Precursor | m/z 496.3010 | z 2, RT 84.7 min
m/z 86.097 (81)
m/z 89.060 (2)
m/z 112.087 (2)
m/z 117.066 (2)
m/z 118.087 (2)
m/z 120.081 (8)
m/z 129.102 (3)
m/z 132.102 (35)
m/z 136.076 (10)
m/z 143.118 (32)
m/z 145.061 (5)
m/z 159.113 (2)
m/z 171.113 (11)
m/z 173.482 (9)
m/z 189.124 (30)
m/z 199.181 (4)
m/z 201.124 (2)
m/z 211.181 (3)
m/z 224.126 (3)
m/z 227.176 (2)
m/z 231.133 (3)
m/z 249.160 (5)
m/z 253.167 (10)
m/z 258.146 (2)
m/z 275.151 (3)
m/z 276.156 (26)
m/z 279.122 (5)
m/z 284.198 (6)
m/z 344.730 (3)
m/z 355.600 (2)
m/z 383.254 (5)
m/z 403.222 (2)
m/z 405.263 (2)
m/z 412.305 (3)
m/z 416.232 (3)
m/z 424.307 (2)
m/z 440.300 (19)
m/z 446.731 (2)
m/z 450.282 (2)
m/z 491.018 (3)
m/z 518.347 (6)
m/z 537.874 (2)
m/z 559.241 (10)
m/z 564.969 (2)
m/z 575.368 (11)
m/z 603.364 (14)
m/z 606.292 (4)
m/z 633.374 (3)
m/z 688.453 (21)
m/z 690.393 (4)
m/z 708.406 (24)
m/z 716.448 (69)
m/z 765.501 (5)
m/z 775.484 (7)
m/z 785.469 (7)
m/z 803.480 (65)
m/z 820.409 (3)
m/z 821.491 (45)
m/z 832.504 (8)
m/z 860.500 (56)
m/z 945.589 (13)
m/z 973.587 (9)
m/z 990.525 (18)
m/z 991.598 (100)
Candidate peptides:
  GLIRYISGL | 0.70
  GLIRYISGI | 0.30
These differ only by I and L, which have the same mass.
Measured neutral mass: 990.587 Da
Ions assigned, assuming the first: 132.102 y1+, 189.124 y2+, 276.156 y3+, 708.406 y6+, 821.491 y7+, 171.113 b2+, 284.198 b3+, 440.300 b4+, 603.364 b5+, 716.448 b6+, 803.480 b7+, 860.500 b8+, 258.146 y3-H2O+, 690.393 y6-H2O+, 785.469 b7-H2O+, 143.118 a2+, 412.305 a4+, 575.368 a5+, 688.453 a6+, 775.484 a7+, 832.504 a8+, 991.598 prec+, 117.066 int. SG-CO, 145.061 int. SG, 199.181 int. LI-CO, 201.124 int. IS, 227.176 int. LI, 86.097 immonium L/I, 112.087 immonium R-NH3, 136.076 immonium Y

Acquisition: This sample is of Homo sapiens origin. Recorded for this sample: run type: fraction series; strain: SK-N-MC expressing HLA-A*02:01; material: cells; health: Ewing sarcoma; treatment: untreated; extract: HLA class I peptides (bb7.2 immunoprecipitation); fraction: 3. The peptides were analyzed without enzymatic digestion. The instrument in this experiment was Orbitrap Fusion.